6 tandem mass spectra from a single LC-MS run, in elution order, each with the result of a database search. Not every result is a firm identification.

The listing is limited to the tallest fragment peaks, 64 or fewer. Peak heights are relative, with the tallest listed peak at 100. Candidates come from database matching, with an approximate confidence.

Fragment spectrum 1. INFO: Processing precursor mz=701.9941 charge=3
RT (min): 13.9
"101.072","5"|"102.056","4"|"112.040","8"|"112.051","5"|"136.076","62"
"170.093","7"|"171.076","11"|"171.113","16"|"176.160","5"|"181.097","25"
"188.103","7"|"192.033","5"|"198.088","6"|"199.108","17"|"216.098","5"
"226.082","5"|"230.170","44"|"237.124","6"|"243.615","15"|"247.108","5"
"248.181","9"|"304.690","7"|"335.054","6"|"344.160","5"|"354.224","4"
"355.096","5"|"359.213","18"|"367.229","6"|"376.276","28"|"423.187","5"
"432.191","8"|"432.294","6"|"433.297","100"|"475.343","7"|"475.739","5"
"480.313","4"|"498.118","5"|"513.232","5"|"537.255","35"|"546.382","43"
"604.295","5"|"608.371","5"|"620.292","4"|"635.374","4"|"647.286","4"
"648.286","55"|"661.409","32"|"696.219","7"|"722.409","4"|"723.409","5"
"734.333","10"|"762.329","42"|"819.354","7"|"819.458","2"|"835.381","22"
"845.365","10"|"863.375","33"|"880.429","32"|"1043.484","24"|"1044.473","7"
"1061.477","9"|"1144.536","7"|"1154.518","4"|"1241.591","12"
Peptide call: (+42.01)-S(+79.97)EQEVTFPTM(+15.99)RFHK(+229.16)
Confidence in the match: 0.30
Could also be: (+42.01)-SEQEVT(+79.97)FPTM(+15.99)RFHK(+229.16) [0.15]; (+42.01)-SEQEVTFPT(+79.97)M(+15.99)RFHK(+229.16) [0.15]
Precursor neutral mass: 2102.960 Da
What each peak is, assuming the first: 101.072 Q immonium, 102.056 E immonium, 230.170 tag ion, 376.276 y1, 845.365 b7-98, 1043.484 b9-98

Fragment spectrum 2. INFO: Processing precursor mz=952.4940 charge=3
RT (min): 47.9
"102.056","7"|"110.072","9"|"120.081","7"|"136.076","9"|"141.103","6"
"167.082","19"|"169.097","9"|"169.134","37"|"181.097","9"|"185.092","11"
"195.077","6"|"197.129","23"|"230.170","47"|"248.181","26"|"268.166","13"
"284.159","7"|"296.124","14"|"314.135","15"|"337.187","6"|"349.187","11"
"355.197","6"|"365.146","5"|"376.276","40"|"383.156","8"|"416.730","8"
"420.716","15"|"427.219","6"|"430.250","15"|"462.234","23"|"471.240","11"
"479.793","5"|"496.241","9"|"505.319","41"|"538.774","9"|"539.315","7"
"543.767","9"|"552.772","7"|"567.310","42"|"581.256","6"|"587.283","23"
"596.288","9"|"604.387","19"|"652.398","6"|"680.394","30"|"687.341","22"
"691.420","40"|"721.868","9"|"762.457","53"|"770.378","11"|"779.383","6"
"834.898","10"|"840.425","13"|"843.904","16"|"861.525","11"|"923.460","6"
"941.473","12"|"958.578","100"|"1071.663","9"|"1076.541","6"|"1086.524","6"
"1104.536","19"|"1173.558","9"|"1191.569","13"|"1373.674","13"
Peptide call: (+229.16)-AEHIC(+57.02)TYSLS(+79.97)PSELPVASVEK(+229.16)
Confidence in the match: 0.90
Modifications: a TMT 6/10/11-plex tag on the N-terminus, carbamidomethylation on C5, phosphorylation on S10 and a TMT 6/10/11-plex tag on K21 | Taxon: Mus musculus | Precursor neutral mass: 2854.460 Da
What each peak is: 102.056 E immonium, 110.072 H immonium, 136.076 Y immonium, 167.082 internal PS-18, 169.134 internal PV-28, 185.092 internal PS, 197.129 internal PV, 230.170 tag ion, 268.166 internal PVA, 284.159 b3^2, 296.124 internal PSE-18, 314.135 internal PSE, 355.197 internal PVAS, 376.276 y1, 420.716 b5^2, 427.219 internal PSEL, 430.250 b2, 462.234 b6-18^2, 471.240 b6^2, 479.793 y7^2, 505.319 y2, 539.315 a3, 543.767 b7-18^2, 552.772 b7^2, 567.310 b3, 587.283 b8-18^2, 596.288 b8^2, 604.387 y3, 652.398 a4, 680.394 b4, 687.341 b10-98^2, 691.420 y4, 762.457 y5, 779.383 b12-98^2, 840.425 b5, 843.904 b13-98^2, 861.525 y6, 923.460 b6-18, 941.473 b6, 958.578 y7, 1071.663 y8, 1076.541 a7, 1086.524 b7-18, 1104.536 b7, 1173.558 b8-18, 1191.569 b8, 1373.674 b10-98

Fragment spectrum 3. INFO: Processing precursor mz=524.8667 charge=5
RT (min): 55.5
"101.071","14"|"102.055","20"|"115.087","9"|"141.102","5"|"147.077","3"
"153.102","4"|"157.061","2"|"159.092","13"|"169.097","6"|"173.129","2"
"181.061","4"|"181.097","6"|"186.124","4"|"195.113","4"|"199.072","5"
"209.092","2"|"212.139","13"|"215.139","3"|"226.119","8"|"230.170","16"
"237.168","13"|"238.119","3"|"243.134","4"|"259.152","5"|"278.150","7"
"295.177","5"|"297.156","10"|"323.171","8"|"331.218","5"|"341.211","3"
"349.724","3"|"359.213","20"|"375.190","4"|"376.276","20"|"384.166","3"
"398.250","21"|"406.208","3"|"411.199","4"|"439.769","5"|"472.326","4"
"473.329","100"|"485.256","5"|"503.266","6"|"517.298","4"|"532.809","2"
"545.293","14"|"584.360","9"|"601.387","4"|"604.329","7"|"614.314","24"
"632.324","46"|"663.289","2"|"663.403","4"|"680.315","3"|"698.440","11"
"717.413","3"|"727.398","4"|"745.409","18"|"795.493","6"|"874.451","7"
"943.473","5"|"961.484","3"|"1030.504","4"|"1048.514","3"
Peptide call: (+229.16)-EWSLESSPAQNWT(+79.97)PPQPK(+229.16)
Confidence in the match: 0.99
Modifications: a TMT 6/10/11-plex tag on the N-terminus, phosphorylation on T13 and a TMT 6/10/11-plex tag on K18 | Taxon: Mus musculus | Precursor neutral mass: 2619.297 Da
What each peak is: 101.071 Q immonium, 102.055 E immonium, 141.102 internal PA-28, 159.092 W immonium, 169.097 internal PA, 195.113 internal PP, 215.139 internal LE-28, 226.119 internal PQ, 230.170 tag ion, 237.168 y2^2, 243.134 internal LE, 297.156 internal PAQ, 323.171 internal PPQ, 331.218 a1, 341.211 y4-17^2, 349.724 y4^2, 359.213 b1, 376.276 y1, 398.250 y5^2, 411.199 internal PAQN, 439.769 y6-98^2, 473.329 y2, 517.298 a2, 532.809 y7-98^2, 545.293 b2, 584.360 y3-17, 601.387 y3, 604.329 a3, 614.314 b3-18, 632.324 b3, 698.440 y4, 717.413 a4, 727.398 b4-18, 745.409 b4, 795.493 y5, 874.451 b5, 943.473 b6-18, 961.484 b6, 1030.504 b7-18, 1048.514 b7

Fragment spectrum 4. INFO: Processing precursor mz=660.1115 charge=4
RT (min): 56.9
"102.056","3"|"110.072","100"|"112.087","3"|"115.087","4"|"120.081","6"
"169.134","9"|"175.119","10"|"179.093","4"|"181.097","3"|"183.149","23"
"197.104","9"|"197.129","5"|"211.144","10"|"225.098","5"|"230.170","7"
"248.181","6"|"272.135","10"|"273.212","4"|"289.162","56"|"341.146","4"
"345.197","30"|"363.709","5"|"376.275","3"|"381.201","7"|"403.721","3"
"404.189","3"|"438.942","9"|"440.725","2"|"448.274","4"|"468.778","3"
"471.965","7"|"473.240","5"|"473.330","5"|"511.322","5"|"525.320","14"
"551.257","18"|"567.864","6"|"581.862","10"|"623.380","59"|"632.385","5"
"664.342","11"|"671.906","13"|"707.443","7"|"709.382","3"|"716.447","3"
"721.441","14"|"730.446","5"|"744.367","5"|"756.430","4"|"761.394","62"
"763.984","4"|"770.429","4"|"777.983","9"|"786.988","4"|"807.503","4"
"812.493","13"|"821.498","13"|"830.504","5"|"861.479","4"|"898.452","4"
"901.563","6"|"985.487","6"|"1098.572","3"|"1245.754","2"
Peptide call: (+229.16)-DPAGRPLLLT(+79.97)PVLSHPIFDNR
Confidence in the match: 0.99
Modifications: a TMT 6/10/11-plex tag on the N-terminus and phosphorylation on T10 | Taxon: Mus musculus | Precursor neutral mass: 2636.417 Da
What each peak is: 110.072 H immonium, 112.087 R-17 immonium, 120.081 F immonium, 169.134 internal PV-28, 175.119 y1, 183.149 internal PL-28, 197.104 internal SH-28, 197.129 internal PV, 211.144 internal PL, 225.098 internal SH, 230.170 tag ion, 272.135 y2-17, 289.162 y2, 345.197 b1, 363.709 b5^2, 381.201 y6^2, 403.721 b6-17^2, 404.189 y3, 440.725 y7-18^2, 468.778 b7^2, 473.240 internal PIFD, 525.320 b8^2, 551.257 y4, 581.862 b9^2, 623.380 b10-98^2, 664.342 y5, 671.906 b11-98^2, 709.382 b5-17, 721.441 b12-98^2, 744.367 y6-17, 761.394 y6, 770.429 b12^2, 777.983 b13-98^2, 821.498 b14-98^2, 861.479 b14-18^2, 898.452 y7, 985.487 y8, 1098.572 y9, 1245.754 b10-98

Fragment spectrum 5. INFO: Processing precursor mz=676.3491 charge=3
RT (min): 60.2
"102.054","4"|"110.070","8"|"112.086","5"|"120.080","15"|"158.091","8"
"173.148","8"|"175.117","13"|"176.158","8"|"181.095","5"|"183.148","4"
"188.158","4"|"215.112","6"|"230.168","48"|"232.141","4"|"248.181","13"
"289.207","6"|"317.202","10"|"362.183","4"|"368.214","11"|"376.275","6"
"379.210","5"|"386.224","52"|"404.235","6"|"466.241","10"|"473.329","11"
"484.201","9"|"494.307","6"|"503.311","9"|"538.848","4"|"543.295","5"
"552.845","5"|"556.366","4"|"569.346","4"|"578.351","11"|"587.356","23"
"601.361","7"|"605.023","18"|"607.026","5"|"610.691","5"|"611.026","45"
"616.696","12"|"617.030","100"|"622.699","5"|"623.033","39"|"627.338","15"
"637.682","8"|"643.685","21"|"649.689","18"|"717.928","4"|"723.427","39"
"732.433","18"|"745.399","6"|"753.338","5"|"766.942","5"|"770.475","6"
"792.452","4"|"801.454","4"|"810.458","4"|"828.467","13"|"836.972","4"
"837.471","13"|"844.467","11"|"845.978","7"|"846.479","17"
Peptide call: (+229.16)-SS(+79.97)PFK(+229.16)VS(+79.97)PLSFGR
Confidence in the match: 0.95
Modifications: a TMT 6/10/11-plex tag on the N-terminus, phosphorylation on S2, a TMT 6/10/11-plex tag on K5 and phosphorylation on S7 | Taxon: Mus musculus | Precursor neutral mass: 2026.025 Da
What each peak is: 112.086 R-17 immonium, 120.080 F immonium, 158.091 y1-17, 175.117 y1, 215.112 y2-17, 230.168 tag ion, 232.141 y2, 289.207 a1, 317.202 b1, 362.183 y3-17, 379.210 y3, 386.224 b2-98, 466.241 y4, 484.201 b2, 494.307 b5-98^2, 543.295 b5^2, 601.361 y9-98^2, 627.338 b7-98^2, 643.685 precursor-98^3, 723.427 y11-98^2, 745.399 y7-98, 844.467 y8-98

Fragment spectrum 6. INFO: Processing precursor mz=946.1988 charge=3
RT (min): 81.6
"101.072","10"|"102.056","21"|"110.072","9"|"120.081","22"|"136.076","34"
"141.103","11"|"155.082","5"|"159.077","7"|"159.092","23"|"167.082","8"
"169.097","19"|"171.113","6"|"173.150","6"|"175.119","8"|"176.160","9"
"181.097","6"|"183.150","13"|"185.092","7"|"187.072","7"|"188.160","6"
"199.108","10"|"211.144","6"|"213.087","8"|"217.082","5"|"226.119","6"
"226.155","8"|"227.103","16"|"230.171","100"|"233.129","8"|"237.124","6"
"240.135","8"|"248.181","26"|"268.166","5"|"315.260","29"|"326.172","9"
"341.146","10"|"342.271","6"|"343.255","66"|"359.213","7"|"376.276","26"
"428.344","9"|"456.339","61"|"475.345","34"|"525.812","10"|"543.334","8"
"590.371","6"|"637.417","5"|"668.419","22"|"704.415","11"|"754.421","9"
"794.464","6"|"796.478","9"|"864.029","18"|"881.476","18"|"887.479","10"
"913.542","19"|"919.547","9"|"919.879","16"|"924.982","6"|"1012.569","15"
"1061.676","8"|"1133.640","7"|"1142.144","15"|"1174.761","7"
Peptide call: (+229.16)-ILPDQFS(+79.97)PLNEVLK(+229.16)NDVK(+229.16)
Confidence in the match: 0.99
Modifications: a TMT 6/10/11-plex tag on the N-terminus, phosphorylation on S7, a TMT 6/10/11-plex tag on K14 and a TMT 6/10/11-plex tag on K18 | Taxon: Mus musculus | Precursor neutral mass: 2835.575 Da
What each peak is: 101.072 Q immonium, 102.056 E immonium, 120.081 F immonium, 183.150 internal LP-28, 185.092 internal PD-28, 211.144 internal LP, 213.087 internal PD, 230.171 tag ion, 315.260 a1, 326.172 internal LPD, 341.146 internal PDQ, 343.255 b1, 376.276 y1, 428.344 a2, 456.339 b2, 475.345 y2, 590.371 y3, 637.417 y7^2, 668.419 b4, 704.415 y4, 796.478 b5, 864.029 y11^2, 913.542 precursor-98^3, 1012.569 b7-98, 1061.676 y5, 1142.144 y16-98^2, 1174.761 y6

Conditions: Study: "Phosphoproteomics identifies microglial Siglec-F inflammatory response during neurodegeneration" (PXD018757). Sample source (organism): Mus musculus. The sample: method: TMT labelled, phosphopeptide enrichment, LC-MS/MS. Protein digestion was performed with trypsin. Precursors were fragmented using HCD.